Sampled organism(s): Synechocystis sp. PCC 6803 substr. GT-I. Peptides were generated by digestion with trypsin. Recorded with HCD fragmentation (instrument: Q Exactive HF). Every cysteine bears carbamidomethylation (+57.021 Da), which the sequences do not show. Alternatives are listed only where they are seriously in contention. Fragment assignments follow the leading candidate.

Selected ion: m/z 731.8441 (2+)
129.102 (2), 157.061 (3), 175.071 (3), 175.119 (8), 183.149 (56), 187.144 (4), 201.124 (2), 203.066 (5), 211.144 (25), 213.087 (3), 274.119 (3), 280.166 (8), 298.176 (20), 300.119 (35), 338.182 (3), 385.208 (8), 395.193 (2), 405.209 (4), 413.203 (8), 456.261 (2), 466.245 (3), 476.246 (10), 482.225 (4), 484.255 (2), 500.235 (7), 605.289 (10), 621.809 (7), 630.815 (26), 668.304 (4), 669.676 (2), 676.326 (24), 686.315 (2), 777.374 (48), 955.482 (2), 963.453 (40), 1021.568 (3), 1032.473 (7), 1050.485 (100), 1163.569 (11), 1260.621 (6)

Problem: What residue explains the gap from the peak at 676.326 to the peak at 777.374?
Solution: The step is 101.048; threonine (T) has residue mass 101.048 and matches it.

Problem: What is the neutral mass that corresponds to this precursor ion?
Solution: 1461.674 Da = 2 × (m/z − 1.00728).

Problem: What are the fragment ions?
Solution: y1 +R 175.12 | y3 +TE 405.21 | y4 +A 476.25 | y5 +E 605.29 | y6 +A 676.33 | y7 +T 777.37 | y8 +W 963.45 | y9 +S 1050.49 | y10 +I 1163.57 | y11 +P 1260.62 | y11^2 630.82 | b2 +SD 203.07 | b3 +P 300.12 | b4 +I 413.20 | b5 +S 500.24 | b6 +W 686.32 | y9-H2O 1032.47 | y11-H2O^2 621.81 | b4-H2O 395.19 | b6-H2O 668.30 | a2 175.07 | a4 385.21 | int(PI-CO) 183.15 | int(IS) 201.12 | int(PI) 211.14 | int(DP) 213.09 | int(SW) 274.12 | int(PIS-H2O) 280.17 | int(PIS) 298.18 | int(PISW) 484.26

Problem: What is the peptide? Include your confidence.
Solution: SDPISWTAEATER (very high, 99%)

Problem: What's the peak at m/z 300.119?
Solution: The identity of the m/z 300.119 peak is b3: the first 3 residues (SDP), charge 1+.

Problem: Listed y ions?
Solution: y1, y3, y4, y5, y6, y7, y8, y9, y10 and y11.